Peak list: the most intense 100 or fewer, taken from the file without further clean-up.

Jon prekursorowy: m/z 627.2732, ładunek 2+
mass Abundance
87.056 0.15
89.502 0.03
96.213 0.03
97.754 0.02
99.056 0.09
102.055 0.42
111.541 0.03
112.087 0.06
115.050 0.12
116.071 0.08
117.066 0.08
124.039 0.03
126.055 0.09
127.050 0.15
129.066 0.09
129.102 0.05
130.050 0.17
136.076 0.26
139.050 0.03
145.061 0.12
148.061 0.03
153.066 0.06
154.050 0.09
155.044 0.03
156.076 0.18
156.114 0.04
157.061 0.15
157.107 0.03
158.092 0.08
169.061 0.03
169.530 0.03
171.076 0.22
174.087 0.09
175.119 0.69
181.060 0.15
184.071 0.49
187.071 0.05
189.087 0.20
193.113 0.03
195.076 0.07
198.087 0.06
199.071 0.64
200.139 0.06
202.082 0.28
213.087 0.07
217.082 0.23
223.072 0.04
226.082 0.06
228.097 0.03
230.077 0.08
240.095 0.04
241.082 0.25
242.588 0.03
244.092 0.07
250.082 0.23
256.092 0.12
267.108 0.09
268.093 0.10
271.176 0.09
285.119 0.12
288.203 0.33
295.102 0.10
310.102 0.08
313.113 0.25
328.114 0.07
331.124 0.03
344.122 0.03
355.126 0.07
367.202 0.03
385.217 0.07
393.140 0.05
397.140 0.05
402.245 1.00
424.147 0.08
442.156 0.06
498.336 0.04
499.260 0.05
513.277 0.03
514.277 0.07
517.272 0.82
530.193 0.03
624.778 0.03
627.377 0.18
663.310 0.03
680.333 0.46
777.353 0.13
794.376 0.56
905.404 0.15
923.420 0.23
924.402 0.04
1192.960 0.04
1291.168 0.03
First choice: GGSEENYDNLR
Conf.: high
Mods: none; Chemical formula: C50H76N16O22; Calculated monoisotopic mass: 1252.5320 Da; Mass error: -0.1 ppm; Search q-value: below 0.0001; Protein match: Probable transcriptional regulatory protein BG04_2472 (BG04_2472, A0A0B6AYK4); Position in protein: 73-83; Taxon: Priestia megaterium; Order not shown by the fragments: none
Ions assigned:
87.056	a2
102.055	immonium E
112.087	immonium R-NH3
115.050	b2
117.066	internal GS-CO
127.050	internal GS-H2O
136.076	immonium Y
145.061	internal GS
157.107	y1-H2O
158.092	y1-NH3
174.087	a3
175.119	y1
184.071	b3-H2O
189.087	internal SE-CO
199.071	internal SE-H2O
202.082	b3
217.082	internal SE
226.082	internal EN-H2O
230.077	internal DN
244.092	internal EN
271.176	y2-NH3
288.203	y2
313.113	b4-H2O
331.124	b4
385.217	y3-NH3
393.140	internal NYD
402.245	y3
442.156	b5-H2O
499.260	y4-H2O
517.272	y4
663.310	y5-NH3
680.333	y5
777.353	y6-NH3
794.376	y6
905.404	y7-H2O
923.420	y7

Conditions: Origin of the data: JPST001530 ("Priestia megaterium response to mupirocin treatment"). The sample was prepared from Priestia megaterium NBRC 15308 = ATCC 14581. Conditions of this sample: strain: NBRC 15308 (ATCC 14581). Enzymatic digestion was performed using trypsin. Source instrument: Q Exactive.